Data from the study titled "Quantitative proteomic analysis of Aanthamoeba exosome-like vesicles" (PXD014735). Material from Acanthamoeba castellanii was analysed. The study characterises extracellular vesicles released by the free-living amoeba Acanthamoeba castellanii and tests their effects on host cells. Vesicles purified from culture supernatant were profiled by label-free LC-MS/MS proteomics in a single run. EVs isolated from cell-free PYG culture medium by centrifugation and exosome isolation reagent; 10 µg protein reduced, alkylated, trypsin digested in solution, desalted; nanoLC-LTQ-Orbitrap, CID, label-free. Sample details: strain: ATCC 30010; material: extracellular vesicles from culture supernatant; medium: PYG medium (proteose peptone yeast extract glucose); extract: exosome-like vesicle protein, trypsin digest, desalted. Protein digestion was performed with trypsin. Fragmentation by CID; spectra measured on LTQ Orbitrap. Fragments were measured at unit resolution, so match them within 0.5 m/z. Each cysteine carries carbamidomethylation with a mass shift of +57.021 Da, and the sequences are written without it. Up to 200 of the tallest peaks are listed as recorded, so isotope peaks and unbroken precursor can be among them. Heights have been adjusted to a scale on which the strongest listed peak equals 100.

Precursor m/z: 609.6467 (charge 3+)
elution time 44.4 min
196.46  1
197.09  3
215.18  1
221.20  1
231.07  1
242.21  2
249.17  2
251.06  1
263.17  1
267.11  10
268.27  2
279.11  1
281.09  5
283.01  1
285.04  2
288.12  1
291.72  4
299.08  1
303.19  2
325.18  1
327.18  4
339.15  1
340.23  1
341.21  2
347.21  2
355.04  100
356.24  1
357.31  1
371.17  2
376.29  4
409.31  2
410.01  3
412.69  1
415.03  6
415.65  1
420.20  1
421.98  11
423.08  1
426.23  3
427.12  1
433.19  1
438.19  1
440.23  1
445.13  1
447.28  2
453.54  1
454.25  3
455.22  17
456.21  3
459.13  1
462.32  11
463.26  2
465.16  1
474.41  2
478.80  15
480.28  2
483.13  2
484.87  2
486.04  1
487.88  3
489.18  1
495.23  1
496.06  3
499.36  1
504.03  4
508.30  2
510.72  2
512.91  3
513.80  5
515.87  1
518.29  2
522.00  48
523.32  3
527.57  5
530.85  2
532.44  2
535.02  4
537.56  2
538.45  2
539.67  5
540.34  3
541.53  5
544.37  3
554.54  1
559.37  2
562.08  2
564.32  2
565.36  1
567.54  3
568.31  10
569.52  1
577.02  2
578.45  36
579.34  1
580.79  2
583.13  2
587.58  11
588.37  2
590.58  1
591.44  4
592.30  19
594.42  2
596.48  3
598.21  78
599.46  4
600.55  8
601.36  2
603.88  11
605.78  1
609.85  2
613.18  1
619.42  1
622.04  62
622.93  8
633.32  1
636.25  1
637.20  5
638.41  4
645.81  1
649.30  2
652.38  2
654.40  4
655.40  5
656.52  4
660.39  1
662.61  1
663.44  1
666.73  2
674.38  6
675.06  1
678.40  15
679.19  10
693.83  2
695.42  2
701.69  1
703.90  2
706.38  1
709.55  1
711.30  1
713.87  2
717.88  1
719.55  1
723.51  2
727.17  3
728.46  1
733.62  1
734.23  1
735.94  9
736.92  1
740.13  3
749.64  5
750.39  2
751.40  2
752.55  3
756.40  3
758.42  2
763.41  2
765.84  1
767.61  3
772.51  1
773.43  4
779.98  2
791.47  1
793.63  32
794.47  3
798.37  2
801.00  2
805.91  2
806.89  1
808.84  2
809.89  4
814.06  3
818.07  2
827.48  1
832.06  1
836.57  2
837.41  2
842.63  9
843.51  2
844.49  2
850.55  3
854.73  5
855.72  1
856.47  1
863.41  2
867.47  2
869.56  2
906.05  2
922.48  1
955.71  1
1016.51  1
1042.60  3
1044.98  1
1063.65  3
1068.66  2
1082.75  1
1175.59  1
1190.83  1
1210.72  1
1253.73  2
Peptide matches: {"QLDDLSISLNEHSSLR": "99%"}
Molecular formula: C76H127N23O29
Calculated monoisotopic mass: 1825.9170 Da
Precursor error: +0.7 ppm
Explained intensity: 31%
Backbone bonds with an ion: 8 of 15
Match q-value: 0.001
Residues whose order the peaks leave open: Q1-L2, S8-L9, N10-H12, S13-R16
Ions assigned:
y7++ 421.98
b4-NH3+ 455.22
b4-NH3+ isotope 456.21
y4+ 462.32
y4+ isotope 463.26
y9++ 522.00
b5-NH3+ 568.31
y10++ 578.45
precursor-H2O+++ 603.88
y11++ 622.04
y12++ 678.40
y13++ 735.94
y14++ 793.63
y7+ 842.63
y7+ isotope 843.51
y9+ 1042.60